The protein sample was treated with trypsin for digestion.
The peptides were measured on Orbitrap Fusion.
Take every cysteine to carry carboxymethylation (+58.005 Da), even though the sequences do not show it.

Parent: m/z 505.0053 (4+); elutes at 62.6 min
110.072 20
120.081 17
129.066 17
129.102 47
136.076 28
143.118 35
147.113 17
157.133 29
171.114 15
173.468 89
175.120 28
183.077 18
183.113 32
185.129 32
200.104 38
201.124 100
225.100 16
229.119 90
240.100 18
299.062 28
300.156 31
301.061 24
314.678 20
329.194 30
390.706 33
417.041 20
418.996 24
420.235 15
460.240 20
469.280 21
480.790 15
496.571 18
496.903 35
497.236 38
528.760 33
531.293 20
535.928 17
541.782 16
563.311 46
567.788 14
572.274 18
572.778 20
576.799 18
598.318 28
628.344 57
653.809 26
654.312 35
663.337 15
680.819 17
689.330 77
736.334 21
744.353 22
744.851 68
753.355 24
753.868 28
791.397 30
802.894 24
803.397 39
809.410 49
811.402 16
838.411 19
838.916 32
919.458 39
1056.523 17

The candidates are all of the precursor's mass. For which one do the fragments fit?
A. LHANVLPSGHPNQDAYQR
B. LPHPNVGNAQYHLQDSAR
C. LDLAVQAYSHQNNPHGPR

LDLAVQAYSHQNNPHGPR (C). b and y ions that find a matching peak: 3 for A, 1 for B and 14 for C.

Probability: 0.99
Labelled peaks: {"110.072": "imm H", "136.076": "imm Y", "175.120": "y1", "201.124": "a2", "229.119": "b2", "300.156": "int DLA", "329.194": "y3", "528.760": "y9++", "563.311": "y5", "572.274": "y10++", "572.778": "y10++ 13C", "653.809": "y11++", "654.312": "y11++ 13C", "680.819": "y12-NH3++", "689.330": "y12++", "744.353": "y13-H2O++", "744.851": "y13-NH3++", "753.355": "y13++", "791.397": "y7", "802.894": "y14++", "803.397": "y14++ 13C", "838.411": "y15++", "838.916": "y15++ 13C", "919.458": "y8", "1056.523": "y9"}